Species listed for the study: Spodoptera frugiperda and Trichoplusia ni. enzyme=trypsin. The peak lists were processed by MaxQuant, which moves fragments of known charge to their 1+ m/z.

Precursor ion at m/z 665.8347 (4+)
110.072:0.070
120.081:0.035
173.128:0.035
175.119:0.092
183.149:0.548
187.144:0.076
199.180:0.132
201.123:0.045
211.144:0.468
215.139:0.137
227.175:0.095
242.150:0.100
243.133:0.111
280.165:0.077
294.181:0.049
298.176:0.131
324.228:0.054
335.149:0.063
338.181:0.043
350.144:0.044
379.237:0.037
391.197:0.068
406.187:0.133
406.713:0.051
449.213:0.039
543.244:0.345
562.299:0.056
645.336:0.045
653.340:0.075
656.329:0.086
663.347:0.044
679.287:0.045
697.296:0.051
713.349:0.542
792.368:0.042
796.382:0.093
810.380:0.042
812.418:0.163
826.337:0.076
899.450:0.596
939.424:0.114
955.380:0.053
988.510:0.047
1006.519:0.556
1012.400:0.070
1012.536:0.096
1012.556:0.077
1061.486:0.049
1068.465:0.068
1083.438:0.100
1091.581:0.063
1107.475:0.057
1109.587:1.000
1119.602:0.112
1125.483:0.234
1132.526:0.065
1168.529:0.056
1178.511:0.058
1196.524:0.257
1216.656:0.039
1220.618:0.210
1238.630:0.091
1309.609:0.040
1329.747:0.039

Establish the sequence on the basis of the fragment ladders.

The precursor ion at m/z 665.8347 carries charge 4+, so its neutral mass is 2659.310 Da.

y ladder from the C-terminus, baseline water + proton = 19.018:
y1 175.119: +156.101 = R
y2 335.149: +160.030 = C(+57.02)
y3 406.187: +71.038 = A
y4 543.244: +137.057 = H
y5 656.329: +113.085 = L/I
y6 713.349: +57.020 = G
y7 812.418: +99.069 = V
y8 899.450: +87.032 = S
y9 1012.536: +113.086 = L/I
y10 1109.587: +97.051 = P
y11 1238.630: +129.043 = E
How far from the last y ion to MH+? 1421.69 = a gap, left open

Reading the b ions from the N-terminus, with a proton (1.007) as the start:
b2 211.144: +210.137 = possibly L/I + P (order not shown)
b(n) 562.299: +351.155 = a gap, left open
b(n) 663.347: +101.048 = T
b(n) 810.380: +147.033 = M(+15.99)
b(n) 939.424: +129.044 = E
b(n) 1068.465: +129.041 = E
b(n) 1125.483: +57.018 = G
b(n) 1196.524: +71.041 = A
b(n) 1309.609: +113.085 = L/I

From b 1309.609, y 1238.630 and the neutral mass: 113.09 = L/I

Result: [210.137 Da][351.155 Da]TM(ox)EEGALLEPLSVGLHAC(cam)R, incomplete where a mass is shown. Leu and Ile weigh the same, so both are written L.

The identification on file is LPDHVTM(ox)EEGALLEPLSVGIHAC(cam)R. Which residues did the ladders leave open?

- LP: calculated 210.137, observed 210.137
- DHV: calculated 351.154, observed 351.155
Peptide mass: 2659.310 Da (calculated).

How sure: 99%
Assigned peaks: 175.12 [y1], 335.15 [y2], 406.19 [y3], 543.24 [y4], 656.33 [y5], 713.35 [y6], 812.42 [y7], 406.71 [y7^2], 899.45 [y8], 1012.54 [y9], 338.18 [y9^3], 1109.59 [y10], 1238.63 [y11], 211.14 [b2], 562.30 [b5], 663.35 [b6], 810.38 [b7], 939.42 [b8], 1068.47 [b9], 1125.48 [b10], 1196.52 [b11], 1309.61 [b12], 1091.58 [y10-H2O], 1220.62 [y11-H2O], 645.34 [b6-H2O], 792.37 [b7-H2O], 1061.49 [b10-CH4SO], 1107.48 [b10-H2O], 1132.53 [b11-CH4SO], 1178.51 [b11-H2O], 183.15 [a2], 298.18 [a3], 1168.53 [a11], 173.13 [VT-CO internal], 199.18 [LL-CO internal], 201.12 [VT internal], 215.14 [LE-CO internal], 227.18 [LL internal], 242.15 [GAL internal], 243.13 [LE internal], 350.14 [PDH internal], 449.21 [PDHV internal], 697.30 [PDHVTM(ox) internal], 110.07 [imm H]